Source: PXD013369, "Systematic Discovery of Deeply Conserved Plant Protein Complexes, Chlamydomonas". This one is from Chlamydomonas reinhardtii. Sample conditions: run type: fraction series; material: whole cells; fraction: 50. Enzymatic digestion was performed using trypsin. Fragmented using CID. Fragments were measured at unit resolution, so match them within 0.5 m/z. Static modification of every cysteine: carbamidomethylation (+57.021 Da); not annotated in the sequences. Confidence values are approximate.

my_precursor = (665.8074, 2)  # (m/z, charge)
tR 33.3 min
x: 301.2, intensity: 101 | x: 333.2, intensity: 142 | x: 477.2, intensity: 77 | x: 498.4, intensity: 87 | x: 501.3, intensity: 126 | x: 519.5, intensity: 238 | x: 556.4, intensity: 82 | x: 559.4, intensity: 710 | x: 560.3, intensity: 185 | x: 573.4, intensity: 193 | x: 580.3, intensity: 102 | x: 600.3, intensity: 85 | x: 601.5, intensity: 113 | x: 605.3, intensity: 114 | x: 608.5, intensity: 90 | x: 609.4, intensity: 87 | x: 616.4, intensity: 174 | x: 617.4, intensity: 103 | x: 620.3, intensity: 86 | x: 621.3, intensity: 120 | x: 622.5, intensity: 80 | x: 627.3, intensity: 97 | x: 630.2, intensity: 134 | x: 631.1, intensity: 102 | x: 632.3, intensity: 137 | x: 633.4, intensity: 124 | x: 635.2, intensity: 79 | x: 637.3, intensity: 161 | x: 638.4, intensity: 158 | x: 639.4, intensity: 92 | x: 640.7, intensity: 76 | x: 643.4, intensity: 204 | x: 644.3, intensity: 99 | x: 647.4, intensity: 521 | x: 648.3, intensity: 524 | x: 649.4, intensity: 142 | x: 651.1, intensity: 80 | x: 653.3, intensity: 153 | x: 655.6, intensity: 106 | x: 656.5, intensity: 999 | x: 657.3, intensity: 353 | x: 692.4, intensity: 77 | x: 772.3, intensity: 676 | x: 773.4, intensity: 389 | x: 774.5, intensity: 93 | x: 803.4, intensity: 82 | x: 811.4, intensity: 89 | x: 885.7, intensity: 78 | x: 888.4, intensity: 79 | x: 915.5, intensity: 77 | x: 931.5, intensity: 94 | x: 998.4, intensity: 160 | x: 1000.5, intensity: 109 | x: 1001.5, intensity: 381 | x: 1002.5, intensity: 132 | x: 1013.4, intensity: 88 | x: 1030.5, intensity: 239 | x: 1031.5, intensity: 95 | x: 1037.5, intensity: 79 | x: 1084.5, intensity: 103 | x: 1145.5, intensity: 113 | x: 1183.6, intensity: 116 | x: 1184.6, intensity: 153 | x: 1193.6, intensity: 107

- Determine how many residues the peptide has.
  Number of residues: 10.

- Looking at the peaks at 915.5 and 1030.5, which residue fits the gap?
  The residue matching the gap of 115.0 is aspartate (D), residue mass 115.0.

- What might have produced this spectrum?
  1) HYDLQDPEWK (prob. 0.99)

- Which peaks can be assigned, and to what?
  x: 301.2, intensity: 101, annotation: b(2) | x: 333.2, intensity: 142, annotation: y(2) | x: 477.2, intensity: 77, annotation: ? | x: 498.4, intensity: 87, annotation: ? | x: 501.3, intensity: 126, annotation: a(4) | x: 519.5, intensity: 238, annotation: ? | x: 556.4, intensity: 82, annotation: ? | x: 559.4, intensity: 710, annotation: y(4) | x: 560.3, intensity: 185, annotation: y(4) M+1 | x: 573.4, intensity: 193, annotation: ? | x: 580.3, intensity: 102, annotation: ? | x: 600.3, intensity: 85, annotation: ? | x: 601.5, intensity: 113, annotation: ? | x: 605.3, intensity: 114, annotation: ? | x: 608.5, intensity: 90, annotation: ? | x: 609.4, intensity: 87, annotation: ? | x: 616.4, intensity: 174, annotation: ? | x: 617.4, intensity: 103, annotation: ? | x: 620.3, intensity: 86, annotation: ? | x: 621.3, intensity: 120, annotation: ? | x: 622.5, intensity: 80, annotation: ? | x: 627.3, intensity: 97, annotation: ? | x: 630.2, intensity: 134, annotation: ? | x: 631.1, intensity: 102, annotation: ? | x: 632.3, intensity: 137, annotation: ? | x: 633.4, intensity: 124, annotation: ? | x: 635.2, intensity: 79, annotation: ? | x: 637.3, intensity: 161, annotation: ? | x: 638.4, intensity: 158, annotation: ? | x: 639.4, intensity: 92, annotation: ? | x: 640.7, intensity: 76, annotation: ? | x: 643.4, intensity: 204, annotation: ? | x: 644.3, intensity: 99, annotation: ? | x: 647.4, intensity: 521, annotation: ? | x: 648.3, intensity: 524, annotation: ? | x: 649.4, intensity: 142, annotation: ? | x: 651.1, intensity: 80, annotation: ? | x: 653.3, intensity: 153, annotation: ? | x: 655.6, intensity: 106, annotation: ? | x: 656.5, intensity: 999, annotation: p-H2O++ | x: 657.3, intensity: 353, annotation: ? | x: 692.4, intensity: 77, annotation: ? | x: 772.3, intensity: 676, annotation: b(6) | x: 773.4, intensity: 389, annotation: b(6) M+1 | x: 774.5, intensity: 93, annotation: ? | x: 803.4, intensity: 82, annotation: ? | x: 811.4, intensity: 89, annotation: ? | x: 885.7, intensity: 78, annotation: ? | x: 888.4, intensity: 79, annotation: ? | x: 915.5, intensity: 77, annotation: y(7) | x: 931.5, intensity: 94, annotation: ? | x: 998.4, intensity: 160, annotation: b(8) | x: 1000.5, intensity: 109, annotation: ? | x: 1001.5, intensity: 381, annotation: ? | x: 1002.5, intensity: 132, annotation: ? | x: 1013.4, intensity: 88, annotation: y(8)-NH3 | x: 1030.5, intensity: 239, annotation: y(8) | x: 1031.5, intensity: 95, annotation: y(8) M+1 | x: 1037.5, intensity: 79, annotation: ? | x: 1084.5, intensity: 103, annotation: ? | x: 1145.5, intensity: 113, annotation: ? | x: 1183.6, intensity: 116, annotation: ? | x: 1184.6, intensity: 153, annotation: b(9) | x: 1193.6, intensity: 107, annotation: y(9)

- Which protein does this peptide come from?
  Nucleolar GTP-binding protein 1 (CHLRE_10g459500v5, A0A2K3DBT0), residues 439 to 448.

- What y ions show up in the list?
  y2, y4, y7, y8 and y9.

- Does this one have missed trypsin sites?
  No.